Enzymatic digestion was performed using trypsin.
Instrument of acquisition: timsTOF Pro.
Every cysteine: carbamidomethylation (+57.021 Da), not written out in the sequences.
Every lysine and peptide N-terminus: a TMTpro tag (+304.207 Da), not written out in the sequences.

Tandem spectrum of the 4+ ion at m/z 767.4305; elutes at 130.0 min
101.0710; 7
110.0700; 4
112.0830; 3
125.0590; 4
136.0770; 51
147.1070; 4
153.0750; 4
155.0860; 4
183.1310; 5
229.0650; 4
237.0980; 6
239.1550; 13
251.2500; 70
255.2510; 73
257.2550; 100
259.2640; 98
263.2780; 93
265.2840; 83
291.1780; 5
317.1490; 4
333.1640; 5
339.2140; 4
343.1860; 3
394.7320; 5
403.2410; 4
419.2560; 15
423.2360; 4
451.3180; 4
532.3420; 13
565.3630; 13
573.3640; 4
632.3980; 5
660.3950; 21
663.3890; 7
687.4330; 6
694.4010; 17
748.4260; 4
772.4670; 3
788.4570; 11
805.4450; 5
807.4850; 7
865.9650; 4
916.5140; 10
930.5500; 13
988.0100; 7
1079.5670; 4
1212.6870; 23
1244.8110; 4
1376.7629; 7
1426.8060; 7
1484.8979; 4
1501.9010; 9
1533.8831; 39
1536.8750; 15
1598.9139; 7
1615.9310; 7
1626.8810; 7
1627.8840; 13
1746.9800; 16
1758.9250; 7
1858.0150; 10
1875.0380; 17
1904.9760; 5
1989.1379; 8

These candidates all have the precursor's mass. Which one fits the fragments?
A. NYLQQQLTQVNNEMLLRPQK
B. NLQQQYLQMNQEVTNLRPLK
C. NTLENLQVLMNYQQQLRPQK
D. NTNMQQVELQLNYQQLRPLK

Answer: B, NLQQQYLQMNQEVTNLRPLK. The b and y ions that match come to 5 for A, 15 for B, 2 for C and 2 for D.

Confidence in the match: high
Fragment ions:
451.3180 y1
573.3640 y7 2+
1244.8110 y8
687.4330 y9 2+
1501.9010 y10
1615.9310 y11
1746.9800 y12
1875.0380 y13
663.3890 y14 3+
419.2560 b1
532.3420 b2
660.3950 b3
788.4570 b4
916.5140 b5
1079.5670 b6
1484.8979 y10-NH3
1598.9139 y11-NH3
1858.0150 y13-NH3
1904.9760 b13-NH3
632.3980 a3
101.0710 immonium Q
136.0770 immonium Y